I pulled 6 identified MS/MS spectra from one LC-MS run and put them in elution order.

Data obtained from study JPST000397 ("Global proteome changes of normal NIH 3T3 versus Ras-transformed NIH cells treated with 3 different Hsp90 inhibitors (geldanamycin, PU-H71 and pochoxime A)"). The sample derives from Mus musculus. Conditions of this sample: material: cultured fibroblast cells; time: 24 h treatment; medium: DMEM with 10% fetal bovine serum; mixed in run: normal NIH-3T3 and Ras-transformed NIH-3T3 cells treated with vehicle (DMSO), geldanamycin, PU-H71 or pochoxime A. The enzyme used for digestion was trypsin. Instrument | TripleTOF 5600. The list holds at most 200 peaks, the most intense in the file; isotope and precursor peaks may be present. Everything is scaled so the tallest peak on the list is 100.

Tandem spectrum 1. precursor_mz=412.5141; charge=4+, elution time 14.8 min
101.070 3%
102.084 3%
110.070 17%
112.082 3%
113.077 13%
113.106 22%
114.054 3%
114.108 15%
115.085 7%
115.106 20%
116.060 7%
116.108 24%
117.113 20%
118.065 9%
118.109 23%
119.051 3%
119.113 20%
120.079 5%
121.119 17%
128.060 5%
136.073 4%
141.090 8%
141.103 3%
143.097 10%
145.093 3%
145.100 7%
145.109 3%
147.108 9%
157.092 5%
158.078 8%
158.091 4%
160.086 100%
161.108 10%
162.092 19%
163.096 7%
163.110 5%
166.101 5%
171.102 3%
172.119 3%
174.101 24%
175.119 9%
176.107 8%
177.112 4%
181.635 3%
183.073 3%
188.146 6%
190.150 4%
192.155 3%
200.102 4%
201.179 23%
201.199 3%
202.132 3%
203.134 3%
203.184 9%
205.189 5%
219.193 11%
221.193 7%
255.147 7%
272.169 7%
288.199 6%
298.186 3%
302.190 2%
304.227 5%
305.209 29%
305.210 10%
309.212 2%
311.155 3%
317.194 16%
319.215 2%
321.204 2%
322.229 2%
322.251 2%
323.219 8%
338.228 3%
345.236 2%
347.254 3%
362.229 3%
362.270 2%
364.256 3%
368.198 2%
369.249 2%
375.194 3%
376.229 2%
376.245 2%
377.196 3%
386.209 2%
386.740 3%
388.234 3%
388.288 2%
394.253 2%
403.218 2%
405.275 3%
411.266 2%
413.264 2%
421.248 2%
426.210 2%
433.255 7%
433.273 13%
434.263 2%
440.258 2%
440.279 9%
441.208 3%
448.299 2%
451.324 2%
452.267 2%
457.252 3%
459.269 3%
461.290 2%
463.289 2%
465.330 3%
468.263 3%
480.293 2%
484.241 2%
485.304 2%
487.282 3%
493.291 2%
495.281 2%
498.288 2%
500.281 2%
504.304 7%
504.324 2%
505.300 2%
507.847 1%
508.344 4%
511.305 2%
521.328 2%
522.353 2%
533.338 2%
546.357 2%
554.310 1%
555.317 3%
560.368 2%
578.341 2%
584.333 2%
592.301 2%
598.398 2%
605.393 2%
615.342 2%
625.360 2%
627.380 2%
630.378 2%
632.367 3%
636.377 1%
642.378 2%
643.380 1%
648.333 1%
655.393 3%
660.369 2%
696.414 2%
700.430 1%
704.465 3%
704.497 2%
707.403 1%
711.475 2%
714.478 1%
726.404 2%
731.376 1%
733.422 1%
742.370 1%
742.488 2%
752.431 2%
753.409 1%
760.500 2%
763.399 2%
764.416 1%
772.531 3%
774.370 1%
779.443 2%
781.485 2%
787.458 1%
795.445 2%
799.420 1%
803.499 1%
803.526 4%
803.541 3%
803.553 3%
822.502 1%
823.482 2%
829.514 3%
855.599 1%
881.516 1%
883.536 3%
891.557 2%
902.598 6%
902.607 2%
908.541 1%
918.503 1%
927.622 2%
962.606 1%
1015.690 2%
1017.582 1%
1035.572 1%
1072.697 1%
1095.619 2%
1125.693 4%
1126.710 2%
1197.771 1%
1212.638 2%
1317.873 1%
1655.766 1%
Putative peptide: [iTRAQ8plex]-QAQIVVK[iTRAQ8plex]PR
Reliability: good, 90%
Other possibilities: none
Matched intensity: 26%
Peak labels:
y1: 175.119
y2: 272.169
y3: 704.465
y4: 803.541
y5: 902.607
y6: 1015.690
y6^2: 508.344
b1: 433.273
b2: 504.304
b3: 632.367
y1-NH3: 158.091
y2-NH3: 255.147
y7-NH3: 1126.710
y8-NH3: 1197.771
b2-NH3: 487.282
b3-NH3: 615.342
a1: 405.275
imm Q: 101.070
cleaved tag: 305.210
reporter ion: 113.106
reporter ion: 114.108
reporter ion: 115.106
reporter ion: 116.108
reporter ion: 117.113
reporter ion: 118.109
reporter ion: 119.113
reporter ion: 121.119

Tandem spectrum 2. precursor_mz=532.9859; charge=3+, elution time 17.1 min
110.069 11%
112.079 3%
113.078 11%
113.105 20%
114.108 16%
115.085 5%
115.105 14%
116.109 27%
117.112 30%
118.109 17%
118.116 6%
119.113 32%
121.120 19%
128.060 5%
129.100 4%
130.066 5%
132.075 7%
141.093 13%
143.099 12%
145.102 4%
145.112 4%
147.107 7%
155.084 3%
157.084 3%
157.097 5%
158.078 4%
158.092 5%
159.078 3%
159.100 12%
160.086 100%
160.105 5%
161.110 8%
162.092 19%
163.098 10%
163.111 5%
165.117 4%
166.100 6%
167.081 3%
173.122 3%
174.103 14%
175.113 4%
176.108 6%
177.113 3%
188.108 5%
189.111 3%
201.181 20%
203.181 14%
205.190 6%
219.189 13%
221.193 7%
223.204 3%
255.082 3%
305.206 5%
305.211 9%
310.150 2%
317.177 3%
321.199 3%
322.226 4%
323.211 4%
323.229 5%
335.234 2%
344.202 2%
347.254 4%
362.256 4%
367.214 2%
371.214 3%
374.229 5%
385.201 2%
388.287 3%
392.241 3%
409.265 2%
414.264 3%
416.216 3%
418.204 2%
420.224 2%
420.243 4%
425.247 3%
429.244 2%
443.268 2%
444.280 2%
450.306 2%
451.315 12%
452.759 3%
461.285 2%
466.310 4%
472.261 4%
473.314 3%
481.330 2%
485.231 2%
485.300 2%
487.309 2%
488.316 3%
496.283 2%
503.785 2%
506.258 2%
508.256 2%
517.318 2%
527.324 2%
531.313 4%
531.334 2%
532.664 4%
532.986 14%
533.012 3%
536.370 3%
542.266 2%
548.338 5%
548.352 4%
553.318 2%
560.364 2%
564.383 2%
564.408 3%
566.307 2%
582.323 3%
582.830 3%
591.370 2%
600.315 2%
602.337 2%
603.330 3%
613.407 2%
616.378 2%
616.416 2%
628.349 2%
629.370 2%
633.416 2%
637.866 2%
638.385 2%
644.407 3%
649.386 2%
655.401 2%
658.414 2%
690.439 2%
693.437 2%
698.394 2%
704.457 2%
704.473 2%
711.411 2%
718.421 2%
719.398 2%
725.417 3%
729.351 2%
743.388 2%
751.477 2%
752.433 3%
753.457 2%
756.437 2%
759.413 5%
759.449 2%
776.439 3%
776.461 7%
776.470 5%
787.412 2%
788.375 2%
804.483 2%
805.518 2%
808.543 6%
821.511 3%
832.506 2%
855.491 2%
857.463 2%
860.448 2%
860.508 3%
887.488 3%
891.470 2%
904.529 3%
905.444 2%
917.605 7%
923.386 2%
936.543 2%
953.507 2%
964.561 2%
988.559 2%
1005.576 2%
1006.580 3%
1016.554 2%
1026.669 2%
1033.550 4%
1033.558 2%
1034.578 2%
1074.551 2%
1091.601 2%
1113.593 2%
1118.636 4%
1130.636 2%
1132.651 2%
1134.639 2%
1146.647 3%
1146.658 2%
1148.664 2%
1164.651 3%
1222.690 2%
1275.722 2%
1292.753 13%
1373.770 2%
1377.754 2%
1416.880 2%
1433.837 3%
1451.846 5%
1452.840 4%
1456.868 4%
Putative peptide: [iTRAQ8plex]-SRLDQELK[iTRAQ8plex]
Reliability: good, 90%
Other possibilities: none
Matched intensity: 25%
Peak labels:
y1: 451.315
y2: 564.408
y3: 693.437
y4: 821.511
y5: 936.543
b1: 392.241
b2: 548.352
b4: 776.461
b5: 904.529
b5^2: 452.759
b6: 1033.550
b7: 1146.647
y4-NH3: 804.483
b2-NH3: 531.313
b3-NH3: 644.407
b4-NH3: 759.449
b5-NH3: 887.488
b6-NH3: 1016.554
prec-NH3^3: 527.324
reporter ion: 113.105
reporter ion: 114.108
reporter ion: 115.105
reporter ion: 116.109
reporter ion: 117.112
reporter ion: 118.109
reporter ion: 118.116
reporter ion: 119.113
reporter ion: 121.120

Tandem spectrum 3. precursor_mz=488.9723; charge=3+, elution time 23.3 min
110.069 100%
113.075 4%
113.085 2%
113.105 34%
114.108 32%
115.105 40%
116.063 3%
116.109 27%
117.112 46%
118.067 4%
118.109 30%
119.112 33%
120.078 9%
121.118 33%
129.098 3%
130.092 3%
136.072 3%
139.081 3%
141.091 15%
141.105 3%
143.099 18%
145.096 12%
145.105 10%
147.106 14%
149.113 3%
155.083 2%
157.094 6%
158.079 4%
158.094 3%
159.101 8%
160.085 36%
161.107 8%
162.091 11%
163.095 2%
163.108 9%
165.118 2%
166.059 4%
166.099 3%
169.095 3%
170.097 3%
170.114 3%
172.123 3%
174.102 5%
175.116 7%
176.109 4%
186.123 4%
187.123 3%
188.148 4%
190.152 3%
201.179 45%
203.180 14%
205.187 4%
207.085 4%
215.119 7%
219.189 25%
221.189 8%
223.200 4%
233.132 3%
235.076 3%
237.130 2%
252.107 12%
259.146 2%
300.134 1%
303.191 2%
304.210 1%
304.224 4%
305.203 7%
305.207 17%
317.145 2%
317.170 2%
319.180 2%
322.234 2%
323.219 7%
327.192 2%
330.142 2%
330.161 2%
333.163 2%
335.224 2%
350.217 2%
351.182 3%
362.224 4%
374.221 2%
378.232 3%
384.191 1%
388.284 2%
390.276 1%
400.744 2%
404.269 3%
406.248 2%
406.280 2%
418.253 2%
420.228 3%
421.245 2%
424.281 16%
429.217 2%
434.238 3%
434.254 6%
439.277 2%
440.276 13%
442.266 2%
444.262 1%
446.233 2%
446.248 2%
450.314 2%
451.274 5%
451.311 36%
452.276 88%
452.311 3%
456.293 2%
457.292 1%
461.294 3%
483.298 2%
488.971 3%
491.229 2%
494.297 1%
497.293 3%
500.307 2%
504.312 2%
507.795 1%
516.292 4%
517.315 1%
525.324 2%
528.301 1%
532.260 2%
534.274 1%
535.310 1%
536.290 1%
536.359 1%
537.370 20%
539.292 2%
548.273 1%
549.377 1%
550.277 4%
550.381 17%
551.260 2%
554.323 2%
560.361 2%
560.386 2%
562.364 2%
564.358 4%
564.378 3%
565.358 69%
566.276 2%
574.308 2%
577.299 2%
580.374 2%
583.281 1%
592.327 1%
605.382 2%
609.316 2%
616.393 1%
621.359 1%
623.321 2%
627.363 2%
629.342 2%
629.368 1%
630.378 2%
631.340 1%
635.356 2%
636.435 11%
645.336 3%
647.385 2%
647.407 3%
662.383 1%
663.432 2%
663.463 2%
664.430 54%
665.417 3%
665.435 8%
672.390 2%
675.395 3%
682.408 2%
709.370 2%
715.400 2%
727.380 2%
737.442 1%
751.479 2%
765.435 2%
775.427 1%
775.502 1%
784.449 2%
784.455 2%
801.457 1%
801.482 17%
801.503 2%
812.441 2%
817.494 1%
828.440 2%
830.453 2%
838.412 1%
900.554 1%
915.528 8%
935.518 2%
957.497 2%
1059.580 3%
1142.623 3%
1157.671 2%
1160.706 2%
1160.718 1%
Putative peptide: [iTRAQ8plex]-FLVHNVK[iTRAQ8plex]
Reliability: firm, 99%
Other possibilities: none
Matched intensity: 55%
Peak labels:
y1: 451.311
y2: 550.381
y5: 900.554
b1: 452.276
b2: 565.358
b3: 664.430
b4: 801.482
b5: 915.528
b6^2: 507.795
y3-NH3: 647.385
y4-NH3: 784.455
y5-NH3^2: 442.266
a1: 424.281
a2: 537.370
a3: 636.435
prec-NH3^3: 483.298
prec^3: 488.971
internal-VH: 237.130
internal-HN: 252.107
internal-LVH: 350.217
imm H: 110.069
cleaved tag: 305.207
reporter ion: 113.105
reporter ion: 114.108
reporter ion: 115.105
reporter ion: 116.109
reporter ion: 117.112
reporter ion: 118.109
reporter ion: 119.112
reporter ion: 121.118
y1 M+1: 452.311
b3 M+1: 665.435

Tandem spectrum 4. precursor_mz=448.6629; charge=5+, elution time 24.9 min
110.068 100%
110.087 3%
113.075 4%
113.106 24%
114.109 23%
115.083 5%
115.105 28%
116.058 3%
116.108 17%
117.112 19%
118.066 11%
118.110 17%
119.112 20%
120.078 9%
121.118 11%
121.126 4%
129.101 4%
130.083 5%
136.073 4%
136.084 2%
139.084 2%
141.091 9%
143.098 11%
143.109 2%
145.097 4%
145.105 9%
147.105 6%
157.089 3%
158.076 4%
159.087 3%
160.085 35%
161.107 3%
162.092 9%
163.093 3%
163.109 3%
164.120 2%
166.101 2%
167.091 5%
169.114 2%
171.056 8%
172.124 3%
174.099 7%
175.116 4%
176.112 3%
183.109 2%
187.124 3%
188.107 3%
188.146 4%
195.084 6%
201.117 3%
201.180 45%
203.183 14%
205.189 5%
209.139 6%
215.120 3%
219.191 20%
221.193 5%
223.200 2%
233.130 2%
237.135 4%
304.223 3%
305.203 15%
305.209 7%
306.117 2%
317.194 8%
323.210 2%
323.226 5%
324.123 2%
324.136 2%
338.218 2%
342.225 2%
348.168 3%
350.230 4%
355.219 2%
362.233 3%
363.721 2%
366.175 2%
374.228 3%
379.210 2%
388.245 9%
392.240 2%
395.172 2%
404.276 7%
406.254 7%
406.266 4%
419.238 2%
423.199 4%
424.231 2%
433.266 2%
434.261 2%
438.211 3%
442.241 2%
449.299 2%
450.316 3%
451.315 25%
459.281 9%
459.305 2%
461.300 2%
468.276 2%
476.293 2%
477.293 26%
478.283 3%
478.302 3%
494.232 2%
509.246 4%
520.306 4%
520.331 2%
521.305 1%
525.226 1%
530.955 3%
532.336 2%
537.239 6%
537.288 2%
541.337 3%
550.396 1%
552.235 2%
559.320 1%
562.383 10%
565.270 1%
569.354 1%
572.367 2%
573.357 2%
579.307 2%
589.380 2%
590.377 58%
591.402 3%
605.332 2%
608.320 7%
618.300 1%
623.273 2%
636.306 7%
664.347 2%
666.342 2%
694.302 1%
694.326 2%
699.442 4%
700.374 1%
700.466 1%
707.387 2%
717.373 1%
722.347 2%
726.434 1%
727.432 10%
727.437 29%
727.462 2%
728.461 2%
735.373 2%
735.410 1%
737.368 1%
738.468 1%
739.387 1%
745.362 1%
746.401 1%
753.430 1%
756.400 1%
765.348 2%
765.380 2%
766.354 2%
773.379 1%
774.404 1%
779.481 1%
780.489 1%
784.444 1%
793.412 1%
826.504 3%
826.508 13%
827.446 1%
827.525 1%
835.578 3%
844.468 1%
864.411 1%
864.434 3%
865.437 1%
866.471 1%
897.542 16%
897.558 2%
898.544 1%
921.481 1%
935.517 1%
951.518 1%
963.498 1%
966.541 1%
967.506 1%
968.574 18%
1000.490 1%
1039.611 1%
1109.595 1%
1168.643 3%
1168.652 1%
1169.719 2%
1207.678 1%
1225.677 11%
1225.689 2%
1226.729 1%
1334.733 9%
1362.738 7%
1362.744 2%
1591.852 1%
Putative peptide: [iTRAQ8plex]-TALHVAAAEGHVEVVK[iTRAQ8plex]
Reliability: firm, 99%
Other possibilities: none
Matched intensity: 49%
Peak labels:
y1: 451.315
b1: 406.254
b2: 477.293
b3: 590.377
b4: 727.437
b5: 826.508
b6: 897.542
b7: 968.574
b8: 1039.611
b8^2: 520.306
b9: 1168.643
b10: 1225.677
b11: 1362.738
b13^3: 530.955
b2-H2O: 459.281
b3-H2O: 572.367
b4-H2O^2: 355.219
b10-H2O: 1207.678
a3: 562.383
a4: 699.442
a11: 1334.733
internal-HV-CO: 209.139
internal-HV: 237.135
internal-HVE: 366.175
internal-HVAA: 379.210
internal-EGHV: 423.199
imm H: 110.068
cleaved tag: 305.209
reporter ion: 113.106
reporter ion: 114.109
reporter ion: 115.105
reporter ion: 116.108
reporter ion: 117.112
reporter ion: 118.110
reporter ion: 119.112
reporter ion: 121.118
b6 M+1: 898.544

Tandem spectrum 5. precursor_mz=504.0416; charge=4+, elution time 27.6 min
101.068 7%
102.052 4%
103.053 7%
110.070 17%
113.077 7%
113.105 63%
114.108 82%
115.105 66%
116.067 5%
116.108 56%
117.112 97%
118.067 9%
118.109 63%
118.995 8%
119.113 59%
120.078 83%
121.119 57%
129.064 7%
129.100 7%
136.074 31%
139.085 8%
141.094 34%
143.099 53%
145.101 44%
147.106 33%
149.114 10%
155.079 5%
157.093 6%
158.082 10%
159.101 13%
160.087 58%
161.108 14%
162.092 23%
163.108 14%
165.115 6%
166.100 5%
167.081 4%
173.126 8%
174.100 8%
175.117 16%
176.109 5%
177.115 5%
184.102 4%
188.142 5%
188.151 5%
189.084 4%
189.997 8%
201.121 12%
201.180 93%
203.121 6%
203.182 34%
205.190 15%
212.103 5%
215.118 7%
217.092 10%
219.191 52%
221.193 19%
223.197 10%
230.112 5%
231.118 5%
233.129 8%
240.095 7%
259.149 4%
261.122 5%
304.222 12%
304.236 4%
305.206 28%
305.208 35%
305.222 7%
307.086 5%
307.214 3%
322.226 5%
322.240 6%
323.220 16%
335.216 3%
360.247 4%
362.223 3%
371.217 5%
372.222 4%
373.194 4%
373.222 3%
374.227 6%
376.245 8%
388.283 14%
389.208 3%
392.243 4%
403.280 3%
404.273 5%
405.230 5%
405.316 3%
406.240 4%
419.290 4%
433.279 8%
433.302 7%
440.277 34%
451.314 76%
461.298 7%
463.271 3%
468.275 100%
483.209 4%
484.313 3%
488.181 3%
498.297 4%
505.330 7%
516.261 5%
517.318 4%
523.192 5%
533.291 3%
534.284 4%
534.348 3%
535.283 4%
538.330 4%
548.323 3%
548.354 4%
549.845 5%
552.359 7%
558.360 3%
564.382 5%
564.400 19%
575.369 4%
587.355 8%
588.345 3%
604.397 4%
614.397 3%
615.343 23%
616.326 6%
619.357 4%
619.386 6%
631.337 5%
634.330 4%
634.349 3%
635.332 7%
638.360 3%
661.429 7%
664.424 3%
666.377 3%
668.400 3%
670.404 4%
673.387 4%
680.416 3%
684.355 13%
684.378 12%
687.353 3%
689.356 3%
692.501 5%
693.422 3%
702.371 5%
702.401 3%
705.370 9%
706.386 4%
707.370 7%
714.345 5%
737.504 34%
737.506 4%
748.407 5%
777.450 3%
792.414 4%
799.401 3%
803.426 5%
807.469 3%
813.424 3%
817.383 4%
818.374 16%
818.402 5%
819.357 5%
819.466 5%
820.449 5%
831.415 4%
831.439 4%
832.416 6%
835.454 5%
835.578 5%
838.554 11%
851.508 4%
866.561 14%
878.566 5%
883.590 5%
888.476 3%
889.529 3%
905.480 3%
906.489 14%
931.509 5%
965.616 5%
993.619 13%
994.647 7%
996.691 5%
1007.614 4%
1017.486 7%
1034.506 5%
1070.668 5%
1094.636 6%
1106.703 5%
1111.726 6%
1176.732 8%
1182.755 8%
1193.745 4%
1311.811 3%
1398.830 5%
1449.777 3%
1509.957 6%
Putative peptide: [iTRAQ8plex]-YFSEADK[iTRAQ8plex]IK[iTRAQ8plex]
Reliability: good, 90%
Other possibilities: none
Matched intensity: 37%
Peak labels:
y1: 451.314
y2: 564.400
y3: 996.691
y4: 1111.726
y5: 1182.755
y6: 1311.811
y7: 1398.830
b1: 468.275
b2: 615.343
b3: 702.371
b4: 831.415
b6: 1017.486
b7: 1449.777
y1-H2O: 433.302
b3-H2O: 684.355
a1: 440.277
a2: 587.355
internal-EADK[iTRAQ8plex]: 748.407
imm Y: 136.074
reporter ion: 113.105
reporter ion: 114.108
reporter ion: 115.105
reporter ion: 116.108
reporter ion: 117.112
reporter ion: 118.109
reporter ion: 119.113
reporter ion: 121.119

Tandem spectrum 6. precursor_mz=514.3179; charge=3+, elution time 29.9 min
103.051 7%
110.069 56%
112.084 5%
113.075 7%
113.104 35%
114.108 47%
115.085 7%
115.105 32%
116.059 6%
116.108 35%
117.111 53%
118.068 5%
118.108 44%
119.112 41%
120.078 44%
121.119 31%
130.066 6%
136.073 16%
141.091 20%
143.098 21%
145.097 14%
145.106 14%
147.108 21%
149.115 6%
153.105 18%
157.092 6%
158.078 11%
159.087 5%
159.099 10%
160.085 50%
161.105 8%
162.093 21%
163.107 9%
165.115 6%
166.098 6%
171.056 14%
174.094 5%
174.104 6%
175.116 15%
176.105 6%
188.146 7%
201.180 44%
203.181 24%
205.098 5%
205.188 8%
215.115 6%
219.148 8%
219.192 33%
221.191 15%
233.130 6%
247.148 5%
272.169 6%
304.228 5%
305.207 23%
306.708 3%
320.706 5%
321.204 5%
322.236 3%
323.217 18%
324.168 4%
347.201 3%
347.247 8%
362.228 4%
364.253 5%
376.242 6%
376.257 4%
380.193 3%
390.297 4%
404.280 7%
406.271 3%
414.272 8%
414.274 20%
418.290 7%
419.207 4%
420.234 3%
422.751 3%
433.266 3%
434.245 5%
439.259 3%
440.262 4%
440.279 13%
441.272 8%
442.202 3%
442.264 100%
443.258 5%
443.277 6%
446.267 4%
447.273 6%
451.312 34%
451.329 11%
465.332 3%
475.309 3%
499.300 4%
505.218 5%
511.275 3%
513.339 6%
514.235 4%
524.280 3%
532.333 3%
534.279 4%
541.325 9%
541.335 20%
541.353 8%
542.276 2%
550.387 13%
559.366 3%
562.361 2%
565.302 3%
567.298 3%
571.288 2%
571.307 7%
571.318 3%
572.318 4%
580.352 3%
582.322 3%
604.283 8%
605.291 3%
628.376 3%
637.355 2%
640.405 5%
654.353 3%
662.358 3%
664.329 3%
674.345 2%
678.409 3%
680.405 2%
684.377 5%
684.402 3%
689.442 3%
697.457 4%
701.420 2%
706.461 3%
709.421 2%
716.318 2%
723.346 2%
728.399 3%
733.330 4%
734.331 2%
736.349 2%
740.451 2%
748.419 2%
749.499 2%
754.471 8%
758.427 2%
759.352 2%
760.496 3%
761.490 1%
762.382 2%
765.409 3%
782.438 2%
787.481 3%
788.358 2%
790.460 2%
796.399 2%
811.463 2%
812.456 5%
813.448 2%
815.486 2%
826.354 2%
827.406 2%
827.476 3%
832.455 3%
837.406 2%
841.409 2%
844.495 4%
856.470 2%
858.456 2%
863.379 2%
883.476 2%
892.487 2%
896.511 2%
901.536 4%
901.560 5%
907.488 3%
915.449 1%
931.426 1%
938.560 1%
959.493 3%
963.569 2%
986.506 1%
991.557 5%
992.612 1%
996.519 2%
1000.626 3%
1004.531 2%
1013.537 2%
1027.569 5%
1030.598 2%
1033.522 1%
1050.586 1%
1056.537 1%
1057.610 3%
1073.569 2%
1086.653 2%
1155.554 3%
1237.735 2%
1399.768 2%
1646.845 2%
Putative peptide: [iTRAQ8plex]-HVVFGFVK[iTRAQ8plex]
Reliability: firm, 99%
Other possibilities: none
Matched intensity: 37%
Peak labels:
y1: 451.312
y2: 550.387
y3: 697.457
y4: 754.471
y5: 901.536
y6: 1000.626
b1: 442.264
b2: 541.335
b3: 640.405
b3^2: 320.706
b4: 787.481
b5: 844.495
b5^2: 422.751
b6: 991.557
a1: 414.274
a6: 963.569
imm H: 110.069
reporter ion: 113.104
reporter ion: 114.108
reporter ion: 115.105
reporter ion: 116.108
reporter ion: 117.111
reporter ion: 118.108
reporter ion: 119.112
reporter ion: 121.119